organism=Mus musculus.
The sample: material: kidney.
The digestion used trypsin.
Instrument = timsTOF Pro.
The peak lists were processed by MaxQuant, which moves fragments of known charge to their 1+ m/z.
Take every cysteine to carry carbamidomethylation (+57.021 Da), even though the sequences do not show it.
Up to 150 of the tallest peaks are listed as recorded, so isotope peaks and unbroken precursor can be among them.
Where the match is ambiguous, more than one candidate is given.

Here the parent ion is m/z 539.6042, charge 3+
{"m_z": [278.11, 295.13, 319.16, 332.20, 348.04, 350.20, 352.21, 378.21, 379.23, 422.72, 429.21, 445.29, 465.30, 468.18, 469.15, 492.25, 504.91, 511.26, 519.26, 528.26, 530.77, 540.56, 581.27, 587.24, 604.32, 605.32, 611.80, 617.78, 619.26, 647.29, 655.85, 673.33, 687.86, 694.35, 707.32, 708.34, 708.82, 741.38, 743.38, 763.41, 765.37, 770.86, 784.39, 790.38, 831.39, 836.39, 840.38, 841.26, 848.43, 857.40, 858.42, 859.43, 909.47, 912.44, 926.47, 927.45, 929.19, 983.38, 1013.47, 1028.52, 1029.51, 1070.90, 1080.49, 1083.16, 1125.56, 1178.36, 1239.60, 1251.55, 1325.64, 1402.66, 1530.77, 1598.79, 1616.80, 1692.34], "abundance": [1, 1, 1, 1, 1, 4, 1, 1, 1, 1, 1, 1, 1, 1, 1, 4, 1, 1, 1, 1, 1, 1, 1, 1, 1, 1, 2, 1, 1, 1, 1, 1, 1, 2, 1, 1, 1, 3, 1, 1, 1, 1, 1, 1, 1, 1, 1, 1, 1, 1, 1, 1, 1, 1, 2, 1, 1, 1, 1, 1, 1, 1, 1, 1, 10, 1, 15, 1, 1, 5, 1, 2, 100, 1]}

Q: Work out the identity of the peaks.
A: y5 at 604.32, y6 at 741.38, y7 at 927.45, y8 at 1028.52, y9 at 1125.56, y10 at 1239.60, y11 at 1402.66, b2 at 378.21, b3 at 492.25, b7 at 1013.47, y10-17^2 at 611.80, b5-17 at 673.33, b6-18 at 858.42, a2 at 350.20, precursor at 1616.80, y8 13C at 1029.51

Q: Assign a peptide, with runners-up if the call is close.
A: K(hib)YNPTWHCIVGR [90%]